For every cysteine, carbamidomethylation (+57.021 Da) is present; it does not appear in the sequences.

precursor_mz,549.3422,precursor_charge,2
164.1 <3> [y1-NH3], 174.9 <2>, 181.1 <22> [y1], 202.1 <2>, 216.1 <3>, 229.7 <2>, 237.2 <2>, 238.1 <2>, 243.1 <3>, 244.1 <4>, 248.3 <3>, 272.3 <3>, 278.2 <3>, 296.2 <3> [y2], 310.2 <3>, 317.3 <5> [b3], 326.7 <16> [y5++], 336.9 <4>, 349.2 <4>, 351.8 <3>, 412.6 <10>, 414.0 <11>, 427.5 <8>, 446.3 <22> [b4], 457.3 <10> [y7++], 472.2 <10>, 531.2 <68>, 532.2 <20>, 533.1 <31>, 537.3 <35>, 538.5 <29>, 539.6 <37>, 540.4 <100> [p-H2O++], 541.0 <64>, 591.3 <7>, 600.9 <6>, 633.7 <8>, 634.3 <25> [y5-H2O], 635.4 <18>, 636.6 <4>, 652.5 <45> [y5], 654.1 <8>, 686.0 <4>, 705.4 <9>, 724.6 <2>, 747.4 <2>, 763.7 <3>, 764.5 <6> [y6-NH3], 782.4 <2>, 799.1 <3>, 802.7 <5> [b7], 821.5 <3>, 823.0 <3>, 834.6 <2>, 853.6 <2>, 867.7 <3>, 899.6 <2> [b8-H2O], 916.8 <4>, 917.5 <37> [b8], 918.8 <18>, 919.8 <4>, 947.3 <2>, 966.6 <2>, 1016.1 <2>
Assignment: ALK[+4.0251]EPPR[+6.0201]DR[+6.0201] (99%)
Formula: C34[13C]12H76[2H]4N16O14
Calculated mass: 1096.6694 Da
Mass error: +0.4 ppm
Explained intensity: 38%
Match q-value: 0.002
Observed mass: 1096.670 Da

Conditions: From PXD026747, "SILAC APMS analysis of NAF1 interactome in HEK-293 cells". The sample is from Homo sapiens. The digestion used trypsin. Instrument = LTQ Orbitrap Elite. Fragment masses are of low resolution, good to about 0.5 m/z.